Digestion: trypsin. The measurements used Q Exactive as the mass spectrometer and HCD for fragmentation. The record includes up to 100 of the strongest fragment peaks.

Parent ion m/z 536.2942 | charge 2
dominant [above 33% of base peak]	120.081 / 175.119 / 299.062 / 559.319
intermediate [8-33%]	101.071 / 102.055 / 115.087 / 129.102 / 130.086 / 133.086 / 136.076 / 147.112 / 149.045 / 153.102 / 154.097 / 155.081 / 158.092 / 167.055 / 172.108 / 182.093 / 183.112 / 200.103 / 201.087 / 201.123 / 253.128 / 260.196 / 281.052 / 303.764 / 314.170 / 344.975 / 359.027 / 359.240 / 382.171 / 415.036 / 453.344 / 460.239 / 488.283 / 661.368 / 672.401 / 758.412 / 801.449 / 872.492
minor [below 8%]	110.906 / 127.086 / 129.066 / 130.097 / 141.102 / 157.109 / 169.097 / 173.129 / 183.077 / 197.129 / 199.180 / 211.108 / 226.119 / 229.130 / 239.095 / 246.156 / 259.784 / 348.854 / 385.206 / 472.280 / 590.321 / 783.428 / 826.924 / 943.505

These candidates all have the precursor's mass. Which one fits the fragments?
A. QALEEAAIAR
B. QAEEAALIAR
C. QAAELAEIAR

C. The b and y ion matches total 6 for A, 6 for B and 9 for C.

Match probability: 99%
Peaks accounted for:
a1 101.071
immonium E 102.055
y1-H2O 157.109
y1-NH3 158.092
a2 172.108
y1 175.119
b2-H2O 182.093
b2-NH3 183.077
b2 200.103
y2-NH3 229.130
y2 246.156
b3-H2O 253.128
int. AEL 314.170
y3 359.240
b4-H2O 382.171
int. AAEL 385.206
y4 488.283
y5 559.319
y6 672.401
y7-H2O 783.428
y7 801.449
y8 872.492